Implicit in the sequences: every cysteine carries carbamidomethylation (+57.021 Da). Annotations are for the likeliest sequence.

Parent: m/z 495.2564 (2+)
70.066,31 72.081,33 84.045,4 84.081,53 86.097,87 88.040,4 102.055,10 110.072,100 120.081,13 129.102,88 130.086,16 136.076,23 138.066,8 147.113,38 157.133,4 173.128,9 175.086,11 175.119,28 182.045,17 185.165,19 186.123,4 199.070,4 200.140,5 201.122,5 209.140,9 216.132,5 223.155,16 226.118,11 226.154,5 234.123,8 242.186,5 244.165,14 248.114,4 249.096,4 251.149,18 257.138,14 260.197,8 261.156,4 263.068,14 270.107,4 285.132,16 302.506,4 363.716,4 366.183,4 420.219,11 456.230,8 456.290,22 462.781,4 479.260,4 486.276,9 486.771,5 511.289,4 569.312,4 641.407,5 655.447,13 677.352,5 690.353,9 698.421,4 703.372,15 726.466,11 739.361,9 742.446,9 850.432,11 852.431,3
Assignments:
ion	m/z
y1+ +K	147.113
y2+ +N	261.156
y6+	739.361
b2+ +HL	251.149
b4+ +DL	479.260
y1-H2O+	129.102
y1-NH3+	130.086
a2+	223.155
Imm-K-NH3	84.081
Imm-L/I	86.097
Imm-D	88.040
Imm-H	110.072
Imm-Y	136.076
ID: HLDLYSNK
How sure: confident
Chemical formula: C44H68N12O14
Precursor error: +0.5 ppm
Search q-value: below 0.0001
Protein: Leucine-rich repeat-containing protein 59 (A0A7M7QAT9)
Residues: 88-95
Protein's organism: Nasonia vitripennis
Measured neutral mass: 988.498 Da
Order not shown by the fragments: H1-L2, D3-L4, Y5-S6

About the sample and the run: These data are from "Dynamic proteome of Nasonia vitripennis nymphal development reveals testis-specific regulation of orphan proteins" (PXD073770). The sample material stems from Nasonia vitripennis. Digestion protease: trypsin. These spectra were measured on Q Exactive HF.